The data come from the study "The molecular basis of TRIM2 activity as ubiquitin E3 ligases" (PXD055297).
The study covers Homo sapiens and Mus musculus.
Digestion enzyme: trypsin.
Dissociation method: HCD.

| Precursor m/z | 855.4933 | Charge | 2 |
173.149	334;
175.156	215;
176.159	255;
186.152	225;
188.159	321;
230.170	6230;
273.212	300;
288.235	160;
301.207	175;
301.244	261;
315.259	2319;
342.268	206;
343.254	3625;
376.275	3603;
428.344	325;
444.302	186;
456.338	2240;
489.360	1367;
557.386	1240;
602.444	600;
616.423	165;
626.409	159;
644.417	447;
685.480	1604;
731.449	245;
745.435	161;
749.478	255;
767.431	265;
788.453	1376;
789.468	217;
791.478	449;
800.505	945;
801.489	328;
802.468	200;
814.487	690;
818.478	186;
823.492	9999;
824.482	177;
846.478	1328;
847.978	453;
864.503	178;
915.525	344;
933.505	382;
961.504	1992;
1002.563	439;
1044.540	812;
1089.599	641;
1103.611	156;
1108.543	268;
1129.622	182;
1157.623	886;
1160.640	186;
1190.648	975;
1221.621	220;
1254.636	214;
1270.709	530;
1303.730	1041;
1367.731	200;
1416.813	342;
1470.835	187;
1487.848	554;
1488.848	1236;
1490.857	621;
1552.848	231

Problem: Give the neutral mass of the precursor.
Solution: Taking the proton mass 1.00728 off the m/z and then multiplying by 2 gives 1708.972 Da.

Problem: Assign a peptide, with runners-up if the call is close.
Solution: [+229.1629]-ILTSSDDM[+15.9949]LIK[+229.1629]
Confidence: 0.99
Next best: none

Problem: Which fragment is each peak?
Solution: y1 = 376.275; y2 = 489.360; y3 = 602.444; y4 = 749.478; y5 = 864.503; y9 = 1254.636; y10 = 1367.731; b1 = 343.254; b2 = 456.338; b3 = 557.386; b4 = 644.417; b5 = 731.449; b6 = 846.478; b7 = 961.504; b8 = 1108.543; b9 = 1221.621; y4-CH4SO = 685.480; y5-CH4SO = 800.505; y7-CH4SO = 1002.563; y8-CH4SO = 1089.599; y9-CH4SO = 1190.648; y10-CH4SO = 1303.730; b4-H2O = 626.409; b8-CH4SO = 1044.540; b9-CH4SO = 1157.623; b10-CH4SO = 1270.709; a1 = 315.259; a2 = 428.344; a4 = 616.423; a6 = 818.478; a7 = 933.505; prec-CH4SO^2+ = 823.492; cleaved tag = 230.170

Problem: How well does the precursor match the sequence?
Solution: Theoretical m/z = 855.4916, thus error = +2.0 ppm.

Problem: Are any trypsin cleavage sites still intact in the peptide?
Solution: It has none.

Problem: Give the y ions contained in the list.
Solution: y1, y2, y3, y4, y5, y9 and y10.

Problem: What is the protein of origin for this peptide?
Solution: Coatomer subunit beta' (COPB2, P35606, Homo sapiens), residues 114 to 124 (shared; other genes: 1).